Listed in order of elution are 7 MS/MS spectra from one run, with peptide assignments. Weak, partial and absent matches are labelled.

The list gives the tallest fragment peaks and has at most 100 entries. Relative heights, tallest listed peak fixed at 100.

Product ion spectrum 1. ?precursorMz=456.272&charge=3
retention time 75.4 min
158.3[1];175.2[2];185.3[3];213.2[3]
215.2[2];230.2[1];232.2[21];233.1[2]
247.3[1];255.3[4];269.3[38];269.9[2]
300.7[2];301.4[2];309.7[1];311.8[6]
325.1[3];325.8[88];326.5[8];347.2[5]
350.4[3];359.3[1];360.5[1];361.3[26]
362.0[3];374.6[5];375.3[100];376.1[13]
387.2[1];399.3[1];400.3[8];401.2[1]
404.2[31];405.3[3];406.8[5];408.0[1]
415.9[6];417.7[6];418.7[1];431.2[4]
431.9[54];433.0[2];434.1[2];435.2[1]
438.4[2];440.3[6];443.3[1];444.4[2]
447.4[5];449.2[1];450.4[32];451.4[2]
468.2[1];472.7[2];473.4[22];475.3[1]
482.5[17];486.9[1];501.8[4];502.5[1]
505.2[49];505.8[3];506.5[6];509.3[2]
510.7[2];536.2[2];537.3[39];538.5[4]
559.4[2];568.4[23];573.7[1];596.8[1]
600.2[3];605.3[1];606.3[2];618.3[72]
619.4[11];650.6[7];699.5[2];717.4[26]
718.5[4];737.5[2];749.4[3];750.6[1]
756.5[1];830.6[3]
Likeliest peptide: [+229.1629]-AVHLVLTGN[+0.9840]GR - 0.99
Share of listed intensity explained: 79%; Taxon: Paratrimastix pyriformis; Precursor neutral mass: 1365.794 Da; Order not shown by the fragments: A1-V2, G10-R11
Annotated peaks: 232.2 -> y2 | 347.2 -> y3 | 404.2 -> y4 | 505.2 -> y5 | 618.3 -> y6 | 717.4 -> y7 | 830.6 -> y8 | 415.9 -> y8 2+ | 400.3 -> b2 | 537.3 -> b3 | 269.3 -> b3 2+ | 650.6 -> b4 | 325.8 -> b4 2+ | 749.4 -> b5 | 375.3 -> b5 2+ | 431.9 -> b6 2+ | 482.5 -> b7 2+ | 568.4 -> b9 2+ | 473.4 -> b7-H2O 2+ | 450.4 -> precursor-H2O 3+ | 401.2 -> b2 iso1 | 405.3 -> y4 iso1 | 538.5 -> b3 iso1 | 619.4 -> y6 iso1 | 718.5 -> y7 iso1 | 750.6 -> b5 iso1

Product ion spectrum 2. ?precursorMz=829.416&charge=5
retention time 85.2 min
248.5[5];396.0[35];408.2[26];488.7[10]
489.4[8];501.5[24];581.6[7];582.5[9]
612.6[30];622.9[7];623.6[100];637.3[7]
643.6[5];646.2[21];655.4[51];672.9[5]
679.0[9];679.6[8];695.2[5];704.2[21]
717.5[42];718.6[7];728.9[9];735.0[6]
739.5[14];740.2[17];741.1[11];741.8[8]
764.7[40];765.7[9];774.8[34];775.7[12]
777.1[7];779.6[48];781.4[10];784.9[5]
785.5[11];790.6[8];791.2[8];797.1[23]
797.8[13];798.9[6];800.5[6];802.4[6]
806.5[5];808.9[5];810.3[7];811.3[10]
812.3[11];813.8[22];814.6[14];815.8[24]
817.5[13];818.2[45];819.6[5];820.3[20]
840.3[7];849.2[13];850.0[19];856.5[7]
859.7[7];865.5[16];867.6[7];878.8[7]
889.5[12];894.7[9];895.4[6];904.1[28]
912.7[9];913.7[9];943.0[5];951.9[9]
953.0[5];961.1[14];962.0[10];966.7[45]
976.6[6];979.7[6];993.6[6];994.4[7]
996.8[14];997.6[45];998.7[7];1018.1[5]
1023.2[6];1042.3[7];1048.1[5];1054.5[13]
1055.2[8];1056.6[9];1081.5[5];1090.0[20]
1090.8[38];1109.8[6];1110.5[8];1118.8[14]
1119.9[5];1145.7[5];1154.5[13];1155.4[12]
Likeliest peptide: [+229.1629]-LK[+229.1629]DADEDPNAVAHEADADEEAADEADADGK[+229.1629]K[+229.1629] via the M+1 peak - 0.99
Share of listed intensity explained: 36%; Taxon: Paratrimastix pyriformis; Precursor neutral mass: 4142.044 Da (M+1 peak); Order not shown by the fragments: L1-D3, A4-D5, E6-D7, P8-N9, V11-H13, A17-D18, D23-D26, A27-D28, G29-K31
Annotated peaks: 790.6 -> y3 | 396.0 -> y3 2+ | 976.6 -> y5 | 704.2 -> y9 2+ | 739.5 -> y10 2+ | 774.8 -> y11 2+ | 904.1 -> y13 2+ | 1054.5 -> y16 2+ | 1090.0 -> y17 2+ | 1154.5 -> y18 2+ | 966.7 -> y24 3+ | 408.2 -> b3 2+ | 501.5 -> b5 2+ | 623.6 -> b7 2+ | 728.9 -> b9 2+ | 764.7 -> b10 2+ | 717.5 -> b16 3+ | 779.6 -> b18 3+

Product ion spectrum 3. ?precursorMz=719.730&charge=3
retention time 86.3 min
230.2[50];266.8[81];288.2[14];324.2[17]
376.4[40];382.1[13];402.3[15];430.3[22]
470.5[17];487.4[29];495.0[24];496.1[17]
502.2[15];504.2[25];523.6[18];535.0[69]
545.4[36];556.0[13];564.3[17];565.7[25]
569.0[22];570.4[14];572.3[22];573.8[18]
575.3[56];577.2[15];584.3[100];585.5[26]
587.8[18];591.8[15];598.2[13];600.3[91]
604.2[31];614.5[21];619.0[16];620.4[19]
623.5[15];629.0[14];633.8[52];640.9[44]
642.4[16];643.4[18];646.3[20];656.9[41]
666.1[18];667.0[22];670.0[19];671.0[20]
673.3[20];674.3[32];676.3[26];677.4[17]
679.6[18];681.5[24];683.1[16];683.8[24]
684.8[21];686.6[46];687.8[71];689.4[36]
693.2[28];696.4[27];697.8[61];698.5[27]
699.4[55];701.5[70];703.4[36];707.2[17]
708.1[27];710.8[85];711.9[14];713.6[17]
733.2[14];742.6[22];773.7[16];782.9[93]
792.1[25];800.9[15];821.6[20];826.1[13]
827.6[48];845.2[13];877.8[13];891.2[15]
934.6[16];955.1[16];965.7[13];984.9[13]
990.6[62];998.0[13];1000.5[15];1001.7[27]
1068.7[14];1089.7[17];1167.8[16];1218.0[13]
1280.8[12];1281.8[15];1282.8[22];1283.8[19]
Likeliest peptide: [+229.1629]-SHIMEIQVN[+0.9840]GGSVAQK[+229.1629] - 0.80 / anything else - 0.20
Precursor neutral mass: 2156.168 Da
Annotated peaks: 376.4 -> y1 | 504.2 -> y2 | 575.3 -> y3 | 674.3 -> y4 | 990.6 -> y8 | 1089.7 -> y9 | 545.4 -> y9 2+ | 666.1 -> y11 2+ | 698.5 -> b4 | 1068.7 -> b7 | 535.0 -> b7 2+ | 1167.8 -> b8 | 584.3 -> b8 2+ | 1282.8 -> b9 | 742.6 -> b12 2+ | 792.1 -> b13 2+ | 827.6 -> b14 2+ or b5 | 1283.8 -> b9 iso1

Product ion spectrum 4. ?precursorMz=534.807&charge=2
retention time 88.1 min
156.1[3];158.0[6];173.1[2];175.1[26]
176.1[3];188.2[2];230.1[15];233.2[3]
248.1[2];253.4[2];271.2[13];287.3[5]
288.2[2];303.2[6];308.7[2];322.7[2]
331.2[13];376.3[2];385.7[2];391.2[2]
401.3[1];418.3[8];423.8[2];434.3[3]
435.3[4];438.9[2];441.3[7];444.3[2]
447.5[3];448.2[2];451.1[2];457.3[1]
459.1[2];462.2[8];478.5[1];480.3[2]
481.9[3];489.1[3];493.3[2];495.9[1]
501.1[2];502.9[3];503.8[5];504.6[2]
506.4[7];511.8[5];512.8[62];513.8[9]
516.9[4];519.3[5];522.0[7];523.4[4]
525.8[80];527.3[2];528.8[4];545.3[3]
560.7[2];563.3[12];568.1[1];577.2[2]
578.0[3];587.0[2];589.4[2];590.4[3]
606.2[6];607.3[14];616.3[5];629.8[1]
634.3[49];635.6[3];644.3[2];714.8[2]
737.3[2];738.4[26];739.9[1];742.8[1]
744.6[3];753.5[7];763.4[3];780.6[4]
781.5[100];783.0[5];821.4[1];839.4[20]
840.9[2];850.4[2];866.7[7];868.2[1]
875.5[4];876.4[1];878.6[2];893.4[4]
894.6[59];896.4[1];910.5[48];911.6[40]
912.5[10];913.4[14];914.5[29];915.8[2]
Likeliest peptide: [+229.1629]-TMTAFLR - 0.99
Share of listed intensity explained: 51%; Taxon: Paratrimastix pyriformis; Precursor neutral mass: 1067.599 Da; Order not shown by the fragments: none
Annotated peaks: 175.1 -> y1 | 435.3 -> y3 | 506.4 -> y4 | 607.3 -> y5 | 738.4 -> y6 | 331.2 -> b1 | 462.2 -> b2 | 563.3 -> b3 | 634.3 -> b4 | 781.5 -> b5 | 894.6 -> b6 | 271.2 -> y2-NH3 | 418.3 -> y3-NH3 | 590.4 -> y5-NH3 | 545.3 -> b3-H2O | 616.3 -> b4-H2O | 763.4 -> b5-H2O | 303.2 -> a1 | 434.3 -> a2 | 753.5 -> a5 | 525.8 -> precursor-H2O 2+

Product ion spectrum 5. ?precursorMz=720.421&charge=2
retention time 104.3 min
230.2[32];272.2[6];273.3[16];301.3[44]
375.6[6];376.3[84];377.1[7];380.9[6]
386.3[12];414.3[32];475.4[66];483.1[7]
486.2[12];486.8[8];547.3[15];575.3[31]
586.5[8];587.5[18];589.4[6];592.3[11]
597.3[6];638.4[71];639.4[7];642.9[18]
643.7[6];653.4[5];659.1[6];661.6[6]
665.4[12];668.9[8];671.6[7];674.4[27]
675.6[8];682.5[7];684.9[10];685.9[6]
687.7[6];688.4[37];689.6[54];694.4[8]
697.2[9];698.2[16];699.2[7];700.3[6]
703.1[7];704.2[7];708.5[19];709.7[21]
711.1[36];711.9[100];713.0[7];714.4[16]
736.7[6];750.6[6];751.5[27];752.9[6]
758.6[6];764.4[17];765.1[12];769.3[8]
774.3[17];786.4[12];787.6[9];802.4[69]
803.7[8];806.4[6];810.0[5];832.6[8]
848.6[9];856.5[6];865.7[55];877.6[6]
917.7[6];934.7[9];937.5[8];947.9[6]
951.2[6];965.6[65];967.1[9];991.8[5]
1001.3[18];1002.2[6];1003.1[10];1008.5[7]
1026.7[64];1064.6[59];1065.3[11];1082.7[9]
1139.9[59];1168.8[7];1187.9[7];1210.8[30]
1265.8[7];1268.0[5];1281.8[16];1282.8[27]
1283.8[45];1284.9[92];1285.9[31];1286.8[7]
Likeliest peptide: [+229.1629]-ALC[+57.0215]N[+0.9840]LYVK[+229.1629] - 0.98
Share of listed intensity explained: 40%; Taxon: Paratrimastix pyriformis; Precursor neutral mass: 1438.827 Da; Order not shown by the fragments: C3-N4
Annotated peaks: 376.3 -> y1 | 475.4 -> y2 | 638.4 -> y3 | 751.5 -> y4 | 1026.7 -> y6 | 1139.9 -> y7 | 301.3 -> b1 | 414.3 -> b2 | 689.6 -> b4 | 802.4 -> b5 | 965.6 -> b6 | 1064.6 -> b7 | 273.3 -> a1 | 386.3 -> a2 | 711.1 -> precursor-H2O 2+ | 639.4 -> y3 iso1

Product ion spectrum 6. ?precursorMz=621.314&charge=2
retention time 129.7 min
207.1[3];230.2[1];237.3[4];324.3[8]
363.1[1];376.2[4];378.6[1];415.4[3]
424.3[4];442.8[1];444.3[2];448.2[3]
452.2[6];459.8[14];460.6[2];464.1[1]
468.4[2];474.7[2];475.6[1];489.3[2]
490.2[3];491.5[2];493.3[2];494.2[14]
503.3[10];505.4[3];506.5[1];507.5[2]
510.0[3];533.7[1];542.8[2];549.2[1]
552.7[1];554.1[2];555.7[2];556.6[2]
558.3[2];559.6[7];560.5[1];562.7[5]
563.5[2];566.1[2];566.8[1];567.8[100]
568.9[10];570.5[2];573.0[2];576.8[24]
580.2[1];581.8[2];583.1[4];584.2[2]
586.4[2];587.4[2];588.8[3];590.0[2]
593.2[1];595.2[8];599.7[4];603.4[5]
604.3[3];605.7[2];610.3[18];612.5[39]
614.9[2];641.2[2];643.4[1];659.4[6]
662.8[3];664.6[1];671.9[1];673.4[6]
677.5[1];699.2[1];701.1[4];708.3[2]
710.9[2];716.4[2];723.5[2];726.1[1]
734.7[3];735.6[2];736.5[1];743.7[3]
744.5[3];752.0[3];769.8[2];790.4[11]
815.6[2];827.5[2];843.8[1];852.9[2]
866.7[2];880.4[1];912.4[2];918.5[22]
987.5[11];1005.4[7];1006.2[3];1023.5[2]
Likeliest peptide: [+229.1629]-ANPFMGASFA - 0.98
Share of listed intensity explained: 28%; Taxon: Paratrimastix pyriformis; Precursor neutral mass: 1240.613 Da; Order not shown by the fragments: A1-N2, P3-F4, G6-A7, F9-A10
Annotated peaks: 237.3 -> y2 | 324.3 -> y3 | 452.2 -> y5 | 583.1 -> y6 | 827.5 -> y8 | 415.4 -> b2 | 659.4 -> b4 | 790.4 -> b5 | 918.5 -> b7 | 1005.4 -> b8 | 494.2 -> b3-H2O | 987.5 -> b8-H2O | 612.5 -> precursor-H2O 2+

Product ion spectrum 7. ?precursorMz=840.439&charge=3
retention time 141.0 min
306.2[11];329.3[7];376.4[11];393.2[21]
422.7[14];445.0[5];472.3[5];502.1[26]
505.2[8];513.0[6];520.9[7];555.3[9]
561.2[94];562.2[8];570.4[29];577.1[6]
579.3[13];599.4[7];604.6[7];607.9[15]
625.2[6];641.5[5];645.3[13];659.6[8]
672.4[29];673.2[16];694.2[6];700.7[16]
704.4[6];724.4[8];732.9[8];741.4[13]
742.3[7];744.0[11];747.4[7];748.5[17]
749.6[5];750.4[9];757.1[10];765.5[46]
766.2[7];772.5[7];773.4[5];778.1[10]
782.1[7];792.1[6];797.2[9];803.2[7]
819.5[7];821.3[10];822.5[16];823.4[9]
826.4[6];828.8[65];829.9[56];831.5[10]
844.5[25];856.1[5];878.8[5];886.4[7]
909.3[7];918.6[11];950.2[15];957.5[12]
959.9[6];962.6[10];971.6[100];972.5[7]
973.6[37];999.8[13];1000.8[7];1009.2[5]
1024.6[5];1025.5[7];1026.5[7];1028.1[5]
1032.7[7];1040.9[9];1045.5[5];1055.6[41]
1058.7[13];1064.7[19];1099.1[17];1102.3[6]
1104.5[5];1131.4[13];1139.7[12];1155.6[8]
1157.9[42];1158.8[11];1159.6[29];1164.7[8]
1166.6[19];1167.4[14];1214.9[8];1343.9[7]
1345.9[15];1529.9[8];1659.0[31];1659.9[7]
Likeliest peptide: [+229.1629]-VLLSVDTTVGEGEEPWPASM[+15.9949]R via the M+1 peak - 0.85 / anything else - 0.15
Share of listed intensity explained: 35%; Taxon: Paratrimastix pyriformis; Precursor neutral mass: 2518.295 Da (M+1 peak); Order not shown by the fragments: S4-V5, D6-T7, P15-W16, P17-A18, M20-R21
Annotated peaks: 577.1 -> y5 | 329.3 -> b1 | 555.3 -> b3 | 741.4 -> b5 | 957.5 -> b7 | 1058.7 -> b8 | 1157.9 -> b9 | 607.9 -> b10 2+ | 1343.9 -> b11 | 700.7 -> b12 2+ | 1529.9 -> b13 | 765.5 -> b13 2+ | 1659.0 -> b14 | 971.6 -> b16 2+ | 1055.6 -> b18 2+ | 1099.1 -> b19 2+ | 973.6 -> y18-H2O 2+ | 1139.7 -> b9-H2O | 962.6 -> b16-H2O 2+ | 579.3 -> y10-H2O 2+ or b9 2+ | 672.4 -> b11 2+ or y12-H2O 2+ | 742.3 -> b5 iso1 | 1158.8 -> b9 iso1 | 1659.9 -> b14 iso1

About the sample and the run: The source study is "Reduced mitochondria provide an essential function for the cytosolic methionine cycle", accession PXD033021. The sample comes from Paratrimastix pyriformis. Recorded for this sample: material: cells; tmt channels: differential centrifugation subcellular fractions (LOPIT). The enzyme used for digestion was trypsin. The measurements used Orbitrap Fusion as the mass spectrometer and CID for fragmentation. Low-resolution MS/MS; allow 0.5 m/z on fragment masses.